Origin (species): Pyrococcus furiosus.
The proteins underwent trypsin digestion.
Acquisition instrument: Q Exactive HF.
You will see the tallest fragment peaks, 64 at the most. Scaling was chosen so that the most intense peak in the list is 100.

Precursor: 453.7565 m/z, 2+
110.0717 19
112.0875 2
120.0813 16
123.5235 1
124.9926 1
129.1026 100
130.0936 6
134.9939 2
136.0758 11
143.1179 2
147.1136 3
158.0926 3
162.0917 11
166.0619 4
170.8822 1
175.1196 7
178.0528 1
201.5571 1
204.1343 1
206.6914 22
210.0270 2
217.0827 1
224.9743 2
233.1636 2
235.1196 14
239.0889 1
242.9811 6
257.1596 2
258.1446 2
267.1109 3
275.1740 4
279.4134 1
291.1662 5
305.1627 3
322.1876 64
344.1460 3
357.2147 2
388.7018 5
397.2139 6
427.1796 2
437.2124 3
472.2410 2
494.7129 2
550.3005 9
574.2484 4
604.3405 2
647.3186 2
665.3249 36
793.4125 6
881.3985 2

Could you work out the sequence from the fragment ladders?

Precursor (2+) at m/z 453.7565: neutral mass 905.498 Da.

Start at 19.018 (water plus a proton) and follow the y series from the C-terminus:
y1 175.1196: +156.1018 = R
y2 322.1876: +147.0680 = F
y3 437.2124: +115.0248 = D
y4 550.3005: +113.0881 = L/I
y5 665.3249: +115.0244 = D
y6 793.4125: +128.0876 = K
Spacing between the final y ion and MH+: 113.09 = L/I

Result: LKDIDFR, 905.497 Da (calculated). Note that the steps do not separate L from I.

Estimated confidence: 99%
Ion assignments: 175.1196 y1, 322.1876 y2, 437.2124 y3, 550.3005 y4, 665.3249 y5, 793.4125 y6, 397.2139 y6^2, 357.2147 b3, 158.0926 y1-NH3, 305.1627 y2-NH3, 647.3186 y5-H2O, 388.7018 y6-NH3^2, 344.1460 DID internal, 472.2410 KDID internal, 112.0875 Imm-R-NH3, 120.0813 Imm-F